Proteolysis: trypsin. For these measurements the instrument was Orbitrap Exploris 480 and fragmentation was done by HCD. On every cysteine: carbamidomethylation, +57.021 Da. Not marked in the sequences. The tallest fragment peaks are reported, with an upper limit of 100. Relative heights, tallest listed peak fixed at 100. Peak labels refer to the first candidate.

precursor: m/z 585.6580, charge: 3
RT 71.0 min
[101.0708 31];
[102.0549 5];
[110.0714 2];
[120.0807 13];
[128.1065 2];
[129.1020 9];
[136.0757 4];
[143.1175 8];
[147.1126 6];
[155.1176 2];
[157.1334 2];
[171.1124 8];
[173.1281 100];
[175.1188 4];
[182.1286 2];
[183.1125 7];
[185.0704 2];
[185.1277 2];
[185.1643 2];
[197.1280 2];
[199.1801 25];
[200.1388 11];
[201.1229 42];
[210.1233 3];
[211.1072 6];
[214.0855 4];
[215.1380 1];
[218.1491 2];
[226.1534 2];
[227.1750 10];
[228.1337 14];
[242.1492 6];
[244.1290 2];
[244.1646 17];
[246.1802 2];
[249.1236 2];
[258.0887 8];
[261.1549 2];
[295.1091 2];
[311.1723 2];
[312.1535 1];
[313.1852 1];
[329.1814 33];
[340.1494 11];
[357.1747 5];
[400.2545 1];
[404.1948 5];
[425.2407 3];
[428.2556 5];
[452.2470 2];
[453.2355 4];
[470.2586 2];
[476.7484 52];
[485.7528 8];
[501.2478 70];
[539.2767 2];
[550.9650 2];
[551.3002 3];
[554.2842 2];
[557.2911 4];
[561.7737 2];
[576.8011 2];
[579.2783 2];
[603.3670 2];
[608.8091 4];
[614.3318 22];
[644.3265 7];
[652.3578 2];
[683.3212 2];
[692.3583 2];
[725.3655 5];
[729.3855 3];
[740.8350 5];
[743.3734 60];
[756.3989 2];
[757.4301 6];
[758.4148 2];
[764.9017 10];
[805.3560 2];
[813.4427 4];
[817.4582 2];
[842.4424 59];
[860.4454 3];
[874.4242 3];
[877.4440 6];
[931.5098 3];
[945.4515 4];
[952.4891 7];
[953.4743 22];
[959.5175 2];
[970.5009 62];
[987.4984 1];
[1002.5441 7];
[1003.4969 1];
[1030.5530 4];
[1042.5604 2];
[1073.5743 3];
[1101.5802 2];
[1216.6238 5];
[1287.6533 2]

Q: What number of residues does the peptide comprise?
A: The peptide has 18 residues.

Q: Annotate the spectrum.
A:
  102.0549 Imm-E
  129.1020 y1-H2O
  147.1126 y1
  199.1801 a2
  227.1750 b2
  244.1290 y2-NH3
  261.1549 y2
  551.3002 y11^2+
  608.8091 y12^2+
  644.3265 y13^2+
  692.3583 y14-NH3^2+
  729.3855 y15^2+
  756.3989 y16-NH3^2+
  764.9017 y16^2+
  842.4424 y8-H2O
  860.4454 y8
  959.5175 y9
  1030.5530 y10
  1101.5802 y11
  1216.6238 y12
  1287.6533 y13

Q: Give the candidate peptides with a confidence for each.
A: LIAGIAN[+0.9840]AAVDKAEGVNK (prob. 99%)

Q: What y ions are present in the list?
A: y1, y2, y8, y9, y10, y11, y12, y13, y15 and y16.

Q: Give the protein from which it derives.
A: Phage-related protein (RL3579, Q1MDA9, Rhizobium johnstonii), residues 182 to 199; it is shared, with other genes numbering 6.

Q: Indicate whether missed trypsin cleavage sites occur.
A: The enzyme failed to cut after K12, giving a count of 1.